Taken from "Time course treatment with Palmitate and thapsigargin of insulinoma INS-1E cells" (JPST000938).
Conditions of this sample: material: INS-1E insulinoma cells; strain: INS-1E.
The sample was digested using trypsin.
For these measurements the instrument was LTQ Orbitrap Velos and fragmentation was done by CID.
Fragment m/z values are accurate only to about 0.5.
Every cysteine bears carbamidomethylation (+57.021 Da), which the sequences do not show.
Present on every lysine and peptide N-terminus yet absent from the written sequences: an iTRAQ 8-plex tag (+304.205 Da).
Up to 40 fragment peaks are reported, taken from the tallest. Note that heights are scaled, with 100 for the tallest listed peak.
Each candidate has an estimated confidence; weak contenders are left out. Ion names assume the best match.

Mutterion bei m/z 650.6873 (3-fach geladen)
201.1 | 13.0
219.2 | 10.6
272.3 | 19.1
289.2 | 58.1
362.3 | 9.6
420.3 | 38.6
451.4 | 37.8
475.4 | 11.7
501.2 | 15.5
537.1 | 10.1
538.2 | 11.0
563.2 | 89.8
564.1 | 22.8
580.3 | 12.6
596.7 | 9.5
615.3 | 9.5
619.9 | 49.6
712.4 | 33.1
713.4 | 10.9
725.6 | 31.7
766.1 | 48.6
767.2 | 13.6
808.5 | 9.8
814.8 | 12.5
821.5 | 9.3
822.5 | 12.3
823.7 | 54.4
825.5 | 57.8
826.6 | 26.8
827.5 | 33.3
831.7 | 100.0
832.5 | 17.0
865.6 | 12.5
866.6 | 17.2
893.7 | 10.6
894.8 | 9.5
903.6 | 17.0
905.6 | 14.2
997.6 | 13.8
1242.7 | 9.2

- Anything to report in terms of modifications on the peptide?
  Negative.

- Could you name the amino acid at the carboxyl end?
  Arginine, i.e. R.

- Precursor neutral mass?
  1949.040 Da; that is (m/z − 1.00728) times 3.

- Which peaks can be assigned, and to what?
  289.2 = y2 +NR | 501.2 = y4 +PD | 615.3 = y5 +N | 712.4 = y6 +P | 825.5 = y7 +L | 766.1 = y11(2+) | 420.3 = b1 +D | 563.2 = b5(2+) | 619.9 = b6(2+) +L | 725.6 = b8(2+) +PN | 831.7 = b10(2+) +PD | 272.3 = y2-NH3 | 822.5 = b10-H2O(2+) | 713.4 = y6 isotope | 826.6 = y7 isotope

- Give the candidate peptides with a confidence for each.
  - DASKDLPNPDNR (almost certain, 99%)

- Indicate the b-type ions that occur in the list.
  b1, b5, b6, b8 and b10.

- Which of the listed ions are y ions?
  y2, y4, y5, y6, y7 and y11.

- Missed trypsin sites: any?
  1, namely after K4.